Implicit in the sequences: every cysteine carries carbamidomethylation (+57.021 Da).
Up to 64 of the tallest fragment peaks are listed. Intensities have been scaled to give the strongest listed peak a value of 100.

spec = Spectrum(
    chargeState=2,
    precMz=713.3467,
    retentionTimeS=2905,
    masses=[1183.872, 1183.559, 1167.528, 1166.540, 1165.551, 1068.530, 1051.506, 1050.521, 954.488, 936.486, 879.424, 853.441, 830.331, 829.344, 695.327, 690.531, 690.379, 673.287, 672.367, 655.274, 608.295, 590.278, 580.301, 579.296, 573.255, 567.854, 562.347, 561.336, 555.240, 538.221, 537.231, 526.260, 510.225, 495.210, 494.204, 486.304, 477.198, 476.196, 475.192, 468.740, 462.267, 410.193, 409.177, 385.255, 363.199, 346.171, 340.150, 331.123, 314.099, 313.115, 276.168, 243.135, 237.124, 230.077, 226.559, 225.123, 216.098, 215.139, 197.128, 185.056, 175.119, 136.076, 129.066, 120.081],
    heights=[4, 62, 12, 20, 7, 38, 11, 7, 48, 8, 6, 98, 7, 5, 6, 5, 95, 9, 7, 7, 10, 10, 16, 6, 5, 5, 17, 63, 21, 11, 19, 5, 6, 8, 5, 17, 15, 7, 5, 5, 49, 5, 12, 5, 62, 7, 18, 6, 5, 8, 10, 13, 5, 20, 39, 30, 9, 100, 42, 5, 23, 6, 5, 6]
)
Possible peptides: {"ELDNTYEVVSTR": "confident"}
Calculated monoisotopic mass: 1424.6783 Da; Mass error: +0.4 ppm; Matched intensity: 71%; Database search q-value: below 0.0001; Source protein: Electron transfer flavoprotein, beta subunit (Ferpe_1161, H9UCL7); Protein positions: 160-171; Precursor neutral mass: 1424.679 Da
What each peak is:
136.076 imm. Y
175.119 y(1)
215.139 a(2)
216.098 int(NT)
225.123 b(2)-18
230.077 int(DN)
243.135 b(2)
276.168 y(2)
313.115 int(DNT-18)
331.123 int(DNT)
340.150 b(3)-18
346.171 y(3)-17
363.199 y(3)
462.267 y(4)
468.740 y(8)-18(2+)
526.260 y(9)-17(2+)
555.240 b(5)-18
561.336 y(5)
573.255 b(5)
672.367 y(6)-18
690.379 y(6)
853.441 y(7)
936.486 y(8)-18
954.488 y(8)
1050.521 y(9)-18
1051.506 y(9)-17
1068.530 y(9)
1165.551 y(10)-18
1166.540 y(10)-17
1183.559 y(10)

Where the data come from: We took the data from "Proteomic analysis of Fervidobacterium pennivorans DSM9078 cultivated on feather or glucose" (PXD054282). Taxon: Fervidobacterium pennivorans DSM 9078. Recorded for this sample: strain: DSM 9078; genome: CP003260. Proteolysis was carried out with trypsin. The spectra were recorded on Orbitrap Exploris 480.